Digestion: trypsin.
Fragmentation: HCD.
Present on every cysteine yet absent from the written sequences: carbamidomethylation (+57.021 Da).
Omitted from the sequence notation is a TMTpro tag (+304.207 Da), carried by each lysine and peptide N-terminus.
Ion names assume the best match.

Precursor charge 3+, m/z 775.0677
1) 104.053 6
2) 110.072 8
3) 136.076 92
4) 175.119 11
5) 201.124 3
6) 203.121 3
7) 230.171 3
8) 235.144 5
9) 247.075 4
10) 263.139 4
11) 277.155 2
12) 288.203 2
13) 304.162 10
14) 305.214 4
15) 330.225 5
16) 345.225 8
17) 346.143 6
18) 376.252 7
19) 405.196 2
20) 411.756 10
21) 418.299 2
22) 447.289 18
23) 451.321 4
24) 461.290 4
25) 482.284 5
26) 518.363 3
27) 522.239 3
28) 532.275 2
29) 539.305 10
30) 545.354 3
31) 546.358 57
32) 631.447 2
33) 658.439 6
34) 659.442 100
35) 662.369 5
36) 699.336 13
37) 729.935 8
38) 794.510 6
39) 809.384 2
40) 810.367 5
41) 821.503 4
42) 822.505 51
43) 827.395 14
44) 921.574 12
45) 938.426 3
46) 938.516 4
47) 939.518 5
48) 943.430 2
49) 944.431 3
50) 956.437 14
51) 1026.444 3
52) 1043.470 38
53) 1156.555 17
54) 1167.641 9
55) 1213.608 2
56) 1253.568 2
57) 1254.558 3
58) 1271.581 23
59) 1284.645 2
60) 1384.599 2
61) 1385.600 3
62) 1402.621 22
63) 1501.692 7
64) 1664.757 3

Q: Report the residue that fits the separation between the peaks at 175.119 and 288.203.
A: The spacing comes out at 113.084. That corresponds to leucine or isoleucine (L/I), residue mass 113.084.

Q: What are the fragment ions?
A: immonium M at 104.053; immonium H at 110.072; immonium Y at 136.076; y1+ at 175.119; internal LS at 201.124; internal YV-CO at 235.144; internal MD at 247.075; internal YV at 263.139; internal LY at 277.155; y2+ at 288.203; whole tag at 305.214; y3+ at 345.225; internal VMD at 346.143; b1+ at 376.252; b2+ at 447.289; y4+ at 482.284; a3+ at 518.363; y9++ at 522.239; y5+ at 539.305; b3+ at 546.358; a4+ at 631.447; b4+ at 659.442; y6+ at 699.336; a5+ at 794.510; y7-NH3+ at 810.367; b5+ at 822.505; y7+ at 827.395; b6+ at 921.574; y8-H2O+ at 938.426; y8+ at 956.437; y9-NH3+ at 1026.444; y9+ at 1043.470; y10+ at 1156.555; b8+ at 1167.641; y11-H2O+ at 1253.568; y11-NH3+ at 1254.558; y11+ at 1271.581; y12-H2O+ at 1384.599; y12-NH3+ at 1385.600; y12+ at 1402.621; y13+ at 1501.692; y14+ at 1664.757

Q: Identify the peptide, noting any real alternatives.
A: AAVLYVMDLSEQCGHGLR
Confidence: 0.99

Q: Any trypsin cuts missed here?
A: There are none.